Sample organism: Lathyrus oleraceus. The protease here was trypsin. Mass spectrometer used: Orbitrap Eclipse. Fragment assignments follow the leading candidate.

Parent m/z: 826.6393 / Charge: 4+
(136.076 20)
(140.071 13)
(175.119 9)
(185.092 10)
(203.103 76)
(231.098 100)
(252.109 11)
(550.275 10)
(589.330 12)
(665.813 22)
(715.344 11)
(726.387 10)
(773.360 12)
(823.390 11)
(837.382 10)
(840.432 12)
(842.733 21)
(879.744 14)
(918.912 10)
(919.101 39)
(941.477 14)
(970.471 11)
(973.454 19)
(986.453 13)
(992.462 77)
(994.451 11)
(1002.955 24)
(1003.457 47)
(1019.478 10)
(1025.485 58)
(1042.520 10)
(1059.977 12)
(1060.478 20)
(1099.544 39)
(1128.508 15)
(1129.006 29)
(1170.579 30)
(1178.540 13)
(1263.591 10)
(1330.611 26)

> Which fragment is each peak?
136.076 Imm-Y, 175.119 y1, 203.103 a2, 231.098 b2, 252.109 internal-HN, 550.275 y10^2, 589.330 y5, 665.813 y12^2, 715.344 y13^2, 726.387 y6, 823.390 y22^3, 837.382 y15^2, 840.432 y7, 918.912 y16^2, 941.477 y8, 994.451 y18-NH3^2, 1002.955 y18^2, 1003.457 y18^2 13C, 1042.520 y9, 1059.977 y19^2, 1060.478 y19^2 13C, 1099.544 y10, 1128.508 y20^2, 1129.006 y20^2 13C, 1170.579 y11, 1330.611 y12

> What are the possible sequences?
1. TEVGYTQGLVHNPAYEDVC[Carbamidomethyl]AGTTNHSEVVR (0.99)

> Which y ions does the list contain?
y1, y5, y6, y7, y8, y9, y10, y11, y12, y13, y15, y16, y18, y19, y20 and y22.

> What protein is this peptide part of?
peptide-methionine (S)-S-oxide reductase (KIW84_020300, A0A9D4Y6R3, Pisum sativum), residues 125 to 154.